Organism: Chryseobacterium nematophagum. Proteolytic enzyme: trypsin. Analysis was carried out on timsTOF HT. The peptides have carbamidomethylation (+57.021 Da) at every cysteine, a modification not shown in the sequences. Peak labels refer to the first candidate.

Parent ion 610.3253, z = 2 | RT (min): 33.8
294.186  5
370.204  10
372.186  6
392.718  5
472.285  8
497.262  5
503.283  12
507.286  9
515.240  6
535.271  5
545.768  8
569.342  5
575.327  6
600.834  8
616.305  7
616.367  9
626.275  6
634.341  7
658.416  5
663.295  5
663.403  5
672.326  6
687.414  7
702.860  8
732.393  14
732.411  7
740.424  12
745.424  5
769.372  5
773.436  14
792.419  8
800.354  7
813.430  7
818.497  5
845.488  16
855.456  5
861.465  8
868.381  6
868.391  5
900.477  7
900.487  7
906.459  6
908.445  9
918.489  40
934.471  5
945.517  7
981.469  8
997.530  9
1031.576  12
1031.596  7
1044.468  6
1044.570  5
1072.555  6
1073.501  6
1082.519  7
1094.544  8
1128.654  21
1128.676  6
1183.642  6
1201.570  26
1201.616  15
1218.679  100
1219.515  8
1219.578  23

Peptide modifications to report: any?
Nope.

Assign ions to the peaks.
y4 at 503.283 | y5 at 616.367 | y8 at 861.465 | y9 at 918.489 | y10 at 1031.576 | y3-18 at 372.186 | y9-18 at 900.477 | y10-18(2+) at 507.286

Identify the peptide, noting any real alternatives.
GMLGSSAIIENK
ID confidence: almost certain, 99%
Other possibilities: nothing close

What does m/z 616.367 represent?
Assignment for m/z 616.367: y5, i.e. the last 5 residues (IIENK), charge 1+.